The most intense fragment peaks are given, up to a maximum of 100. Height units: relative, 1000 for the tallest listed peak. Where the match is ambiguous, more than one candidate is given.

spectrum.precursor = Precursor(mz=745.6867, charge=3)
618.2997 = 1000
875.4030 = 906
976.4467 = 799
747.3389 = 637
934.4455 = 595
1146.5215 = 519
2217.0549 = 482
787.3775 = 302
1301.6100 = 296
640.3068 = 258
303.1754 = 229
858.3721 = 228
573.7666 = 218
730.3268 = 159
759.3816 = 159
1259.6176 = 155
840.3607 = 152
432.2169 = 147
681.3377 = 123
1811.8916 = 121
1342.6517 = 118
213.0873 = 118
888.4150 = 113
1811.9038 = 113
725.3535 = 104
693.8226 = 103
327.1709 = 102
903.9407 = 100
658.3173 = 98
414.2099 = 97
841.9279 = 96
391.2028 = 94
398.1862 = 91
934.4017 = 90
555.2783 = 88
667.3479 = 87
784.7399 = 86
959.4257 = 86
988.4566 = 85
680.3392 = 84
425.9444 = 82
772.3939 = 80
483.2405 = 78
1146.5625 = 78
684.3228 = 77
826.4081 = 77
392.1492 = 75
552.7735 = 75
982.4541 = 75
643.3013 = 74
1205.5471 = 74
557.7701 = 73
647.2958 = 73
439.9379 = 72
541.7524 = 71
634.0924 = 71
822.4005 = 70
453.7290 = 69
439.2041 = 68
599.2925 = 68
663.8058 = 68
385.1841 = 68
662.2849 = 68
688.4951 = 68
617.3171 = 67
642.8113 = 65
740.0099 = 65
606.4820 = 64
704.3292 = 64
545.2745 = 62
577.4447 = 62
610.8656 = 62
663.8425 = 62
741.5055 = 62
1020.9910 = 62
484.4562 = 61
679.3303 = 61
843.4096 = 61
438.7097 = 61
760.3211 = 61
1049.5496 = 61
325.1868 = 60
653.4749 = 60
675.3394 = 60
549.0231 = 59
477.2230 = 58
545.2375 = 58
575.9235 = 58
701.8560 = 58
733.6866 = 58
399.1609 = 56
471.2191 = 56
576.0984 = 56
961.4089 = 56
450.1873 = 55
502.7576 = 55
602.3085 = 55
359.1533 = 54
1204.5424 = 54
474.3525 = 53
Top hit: YPHELFFPDLTQEWEQR (99%)
PTMs: none
Calculated monoisotopic mass: 2234.0433 Da
Precursor error: -2.2 ppm
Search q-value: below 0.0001
Precursor neutral mass: 2234.038 Da
Stretches of unproven order: Y1-H3, E4-L5, Q16-R17
Assigned peaks: y2 (303.1754), y3 (432.2169), y4 (618.2997), y5 (747.3389), y6 (875.4030), y7 (976.4467), y8++ (545.2745), y9 (1204.5424), y10 (1301.6100), b3 (398.1862), b5 (640.3068), b6 (787.3775), b7 (934.4455), b9 (1146.5215), b9++ (573.7666), b10 (1259.6176), y3-H2O (414.2099), y5-NH3 (730.3268), y6-NH3 (858.3721), y7-NH3 (959.4257), b6-H2O++ (385.1841), b11-H2O (1342.6517), a6 (759.3816), precursor-NH3+++ (740.0099), internal-PD (213.0873), internal-TQE (359.1533), internal-TQEW (545.2375), internal-PDLTQ (555.2783), internal-PDLTQE (684.3228), y9 isotope (1205.5471)

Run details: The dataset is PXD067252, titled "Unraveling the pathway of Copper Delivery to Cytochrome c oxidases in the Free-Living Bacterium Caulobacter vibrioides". Taxon: Caulobacter vibrioides NA1000. Experimental condition: strain: NA1000; material: whole cells. The digest was prepared with trypsin. Acquired on timsTOF Pro.